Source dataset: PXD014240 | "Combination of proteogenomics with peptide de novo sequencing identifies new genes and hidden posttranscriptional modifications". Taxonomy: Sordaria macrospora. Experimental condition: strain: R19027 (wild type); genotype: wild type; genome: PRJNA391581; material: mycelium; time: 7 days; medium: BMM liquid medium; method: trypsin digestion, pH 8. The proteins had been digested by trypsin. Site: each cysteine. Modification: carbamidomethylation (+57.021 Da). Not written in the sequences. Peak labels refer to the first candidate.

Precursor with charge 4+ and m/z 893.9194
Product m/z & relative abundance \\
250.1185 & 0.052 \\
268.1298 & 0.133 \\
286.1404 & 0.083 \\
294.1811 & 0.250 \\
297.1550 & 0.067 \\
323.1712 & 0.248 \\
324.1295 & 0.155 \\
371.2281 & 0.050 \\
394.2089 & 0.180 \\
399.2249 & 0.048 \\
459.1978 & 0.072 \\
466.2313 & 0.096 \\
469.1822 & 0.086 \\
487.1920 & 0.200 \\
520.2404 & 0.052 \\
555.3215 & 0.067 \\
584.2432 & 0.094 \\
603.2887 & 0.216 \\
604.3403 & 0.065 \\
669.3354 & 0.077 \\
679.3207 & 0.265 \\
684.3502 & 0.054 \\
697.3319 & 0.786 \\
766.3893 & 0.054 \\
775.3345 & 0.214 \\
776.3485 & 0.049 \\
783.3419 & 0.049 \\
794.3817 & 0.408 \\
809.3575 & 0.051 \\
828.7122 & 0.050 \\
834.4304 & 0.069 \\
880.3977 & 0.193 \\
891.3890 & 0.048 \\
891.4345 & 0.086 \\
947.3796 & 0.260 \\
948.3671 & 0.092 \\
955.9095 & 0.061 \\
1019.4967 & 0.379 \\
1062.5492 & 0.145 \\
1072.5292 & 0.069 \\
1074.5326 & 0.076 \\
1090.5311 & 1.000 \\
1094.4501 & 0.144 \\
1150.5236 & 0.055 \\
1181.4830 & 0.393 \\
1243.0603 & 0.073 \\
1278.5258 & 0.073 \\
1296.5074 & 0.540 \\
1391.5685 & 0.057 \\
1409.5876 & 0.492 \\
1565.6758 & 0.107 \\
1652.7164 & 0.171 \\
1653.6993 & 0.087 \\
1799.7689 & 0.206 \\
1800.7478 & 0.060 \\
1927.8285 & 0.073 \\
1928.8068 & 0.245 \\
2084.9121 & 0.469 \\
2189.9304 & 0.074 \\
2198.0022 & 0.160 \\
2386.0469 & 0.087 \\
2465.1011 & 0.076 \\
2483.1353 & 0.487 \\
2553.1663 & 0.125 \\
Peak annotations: 268.1298 int. PST-H2O, 286.1404 int. PST, 294.1811 y2, 297.1550 int. PQA, 323.1712 int. PPQ, 324.1295 b3, 371.2281 int. TLGV, 394.2089 int. PPQA, 399.2249 int. PSTL, 459.1978 a4, 466.2313 y4, 469.1822 b4-H2O, 487.1920 b4, 584.2432 b5, 603.2887 y5, 604.3403 int. PLPPQA, 669.3354 a6, 679.3207 b6-H2O, 697.3319 b6, 766.3893 a7, 775.3345 y7, 783.3419 y15²⁺, 794.3817 b7, 891.3890 y17-H2O²⁺, 891.4345 b8, 947.3796 y9, 955.9095 y18-H2O²⁺, 1019.4967 b9, 1072.5292 b10-H2O, 1090.5311 b10, 1094.4501 y10, 1181.4830 y11, 1296.5074 y12, 1391.5685 y13-H2O, 1409.5876 y13, 1565.6758 y15, 1652.7164 y16, 1799.7689 y17, 1928.8068 y18, 2084.9121 y20, 2198.0022 y21, 2386.0469 y23, 2465.1011 y24-H2O, 2483.1353 y24
Leading candidate: EGHYPLPPQAPSTLGVEFSGVIDSFGDGDHGDFK (confident)
Mods: none
Chemical formula: C161H230N40O53
Calculated mass: 3571.6532 Da
Mass error: -1.3 ppm
Matched intensity: 86%
Protein: Enoyl reductase (ER) domain-containing protein (SMACR_06578, A0A8S8ZW39)
Protein positions: 80-113
Measured neutral mass: 3571.648 Da
Order not shown by the fragments: E1-H3, S12-T13, G15-V16, G20-V21, G26-D27, G28-D29, G31-D32, F33-K34